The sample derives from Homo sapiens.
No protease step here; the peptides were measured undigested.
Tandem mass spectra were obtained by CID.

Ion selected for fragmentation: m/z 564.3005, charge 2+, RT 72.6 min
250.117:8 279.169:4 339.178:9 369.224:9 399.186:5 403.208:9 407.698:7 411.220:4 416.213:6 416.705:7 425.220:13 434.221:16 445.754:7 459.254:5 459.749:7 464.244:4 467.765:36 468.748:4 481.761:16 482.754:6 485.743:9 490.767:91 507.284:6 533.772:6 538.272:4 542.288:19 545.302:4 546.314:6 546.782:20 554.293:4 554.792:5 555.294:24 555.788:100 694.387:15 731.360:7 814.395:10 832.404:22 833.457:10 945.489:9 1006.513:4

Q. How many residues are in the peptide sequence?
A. Peptide length = 9 residues.

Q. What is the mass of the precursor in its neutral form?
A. Applying (m/z − 1.00728) × 2 yields 1126.586 Da.

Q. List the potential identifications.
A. NYRSRATIF
Reliability: almost certain, 99%
Competing matches: none

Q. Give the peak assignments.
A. 250.117: a2; 279.169: y2; 339.178: b5^2+; 416.213: b7-18^2+; 416.705: b7-17^2+; 425.220: b7^2+; 434.221: b3; 481.761: b8^2+; 507.284: y8^2+; 555.294: precursor-18^2+; 555.788: precursor-17^2+; 694.387: y6; 731.360: b6-17; 832.404: b7-17; 833.457: y7-17; 945.489: b8-17

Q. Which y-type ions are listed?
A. y2, y6 and y8.

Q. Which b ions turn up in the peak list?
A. b3, b5, b7 and b8.

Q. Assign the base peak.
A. The ion observed at m/z 555.788 is precursor-17^2+. It represents the whole peptide after loss of ammonia.

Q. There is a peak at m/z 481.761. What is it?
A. The identity of the m/z 481.761 peak is b8^2+: the first 8 residues (NYRSRATI), charge 2+.